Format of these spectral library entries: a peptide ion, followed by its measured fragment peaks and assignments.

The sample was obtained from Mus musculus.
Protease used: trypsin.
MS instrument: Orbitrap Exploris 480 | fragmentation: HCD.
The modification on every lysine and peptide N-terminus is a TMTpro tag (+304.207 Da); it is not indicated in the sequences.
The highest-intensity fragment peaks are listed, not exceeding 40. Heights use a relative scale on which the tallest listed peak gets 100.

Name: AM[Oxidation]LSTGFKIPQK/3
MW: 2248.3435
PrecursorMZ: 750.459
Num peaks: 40
110.072 10
120.081 7 immonium F
175.119 9
230.171 35
232.177 5
233.181 9
305.214 30 cleaved tag
348.257 9 a1
376.252 20 b1
388.288 16
390.304 6
418.299 9
451.321 40 y1
459.289 7 b2-CH4SO
523.288 6 b2
548.374 6
572.375 5 b3-CH4SO
579.380 7 y2
637.406 8
659.406 5 y3-NH3
675.430 6
676.433 100 y3
684.931 5
698.928 25
713.459 6 y7²⁺
718.463 6
728.791 5
729.124 16 precursor-CH4SO³⁺
730.926 8 b8²⁺
755.470 14 y8-NH3²⁺
760.454 5 b5-CH4SO
789.517 11 y4
1013.115 7
1014.618 5
1015.122 9
1015.622 14
1241.731 6
1338.736 5
1354.811 6
1875.125 6
Estimated confidence: 0.99

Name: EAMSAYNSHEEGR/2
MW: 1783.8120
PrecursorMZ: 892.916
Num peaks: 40
110.072 14 immonium H
158.093 5 y1-NH3
175.119 25 y1
232.141 22 y2
233.180 8
305.214 6 cleaved tag
361.183 16 y3
406.262 8 a1
434.257 25 b1
446.272 82
490.226 7 y4
505.295 14 b2
543.289 6
561.300 7
627.286 12 y5
636.336 10 b3
641.326 5
714.318 10 y6
723.368 10 b4
794.406 12 b5
811.334 8 y7-NH3
828.360 7 y7
874.451 11
875.441 13
883.910 6 precursor-H2O²⁺
884.404 9 precursor-NH3²⁺
957.469 7 b6
991.429 8 y8
1062.461 10 y9
1071.511 8 b7
1149.494 15 y10
1158.543 7 b8
1280.535 11 y11
1351.571 31 y12
1552.648 8
1564.651 5
1606.663 23
1623.685 53
1624.684 100
1653.683 6
Estimated confidence: 0.99

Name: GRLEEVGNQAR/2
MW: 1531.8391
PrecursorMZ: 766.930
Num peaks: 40
112.088 6 immonium R-NH3
158.093 5 y1-NH3
175.119 36 y1
246.156 5 y2
518.338 6 b2
545.280 4 y5
580.325 4 b8²⁺
588.839 5
630.357 10
644.351 28 y6
679.874 5 b10²⁺
688.879 6
732.472 5 a4
736.914 15
745.919 12
749.904 8
757.923 10 precursor-H2O²⁺
758.417 100 precursor-NH3²⁺
760.467 7 b4
773.392 13 y7
872.484 8 b5-NH3
889.510 11 b5
902.436 6 y8
1015.519 14 y9
1159.644 7 b8
1259.708 6 a9
1287.703 4 b9
1311.681 11
1316.694 5
1317.698 6
1329.688 4
1330.748 14
1337.661 7
1354.688 28
1357.694 5
1358.704 7
1359.697 12
1371.713 5
1375.772 4
1376.744 8
Estimated confidence: 0.99

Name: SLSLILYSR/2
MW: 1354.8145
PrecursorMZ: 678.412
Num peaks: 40
110.072 100
112.087 13 immonium R-NH3
120.081 42
136.076 43 immonium Y
158.093 8 y1-NH3
159.092 32
173.150 9
175.119 45 y1
183.150 8
230.171 46
232.177 9
233.181 12
283.141 8
305.214 82 cleaved tag
388.288 40
390.304 28
392.247 11 b1
404.283 14
418.299 81
451.321 79
463.285 9
505.332 9 b2
548.374 13
564.407 9
576.369 9
579.416 15
592.364 13 b3
646.392 9
661.395 20
689.453 10
692.500 10
705.449 36 b4
818.533 20 b5
904.492 9
1193.690 13
1194.689 37
1195.687 49
1198.697 30
1199.703 40
1200.707 51
Estimated confidence: 0.90

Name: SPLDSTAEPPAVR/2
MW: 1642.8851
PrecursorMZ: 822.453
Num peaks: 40
175.119 14 y1
230.171 6
266.150 4 int. PPA
305.214 6 cleaved tag
326.171 5 int. PLD
337.224 4
364.252 8 a1
365.219 5 int. PPAV
382.246 4
383.229 3
392.247 25 b1
425.252 4 y4-NH3
442.278 2 y4
479.298 13
521.323 3
522.305 21 y5-NH3
539.331 100 y5
602.384 3 b3
668.375 2 y6
717.413 12 b4
739.411 3 y7
804.443 3 b5
813.448 4 precursor-H2O²⁺
840.460 3 y8
905.494 3 b6
909.483 3 y9-H2O
927.492 45 y9
976.530 4 b7
1042.519 7 y10
1105.573 11 b8
1252.656 27 y12
1339.686 4
1414.735 3
1469.752 3
1471.764 3
1481.767 4
1482.760 13
1486.772 14
1487.775 14
1488.778 20
Estimated confidence: 0.99

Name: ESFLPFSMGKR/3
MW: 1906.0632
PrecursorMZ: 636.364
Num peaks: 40
110.072 70
112.087 11 immonium R-NH3
120.081 33 immonium F
136.076 17
175.119 61 y1
230.170 55
232.177 12
233.181 18
305.214 51 cleaved tag
376.252 16
388.288 22
390.305 12
404.283 16
418.299 33
434.258 23 b1
451.321 55
521.291 24 b2
548.375 11
563.822 14 y7²⁺
640.365 21 a3
668.359 62 b3
781.444 46 b4
873.478 13
874.980 11
875.979 26
876.483 35
876.982 58
971.519 16
1109.612 15 y7-NH3
1111.689 14
1126.639 100 y7
1239.720 14 y8
1473.817 13 y10
1523.790 13
1579.810 14
1580.816 20
1590.823 13
1592.818 27
1596.841 43
1598.838 65
Estimated confidence: 0.99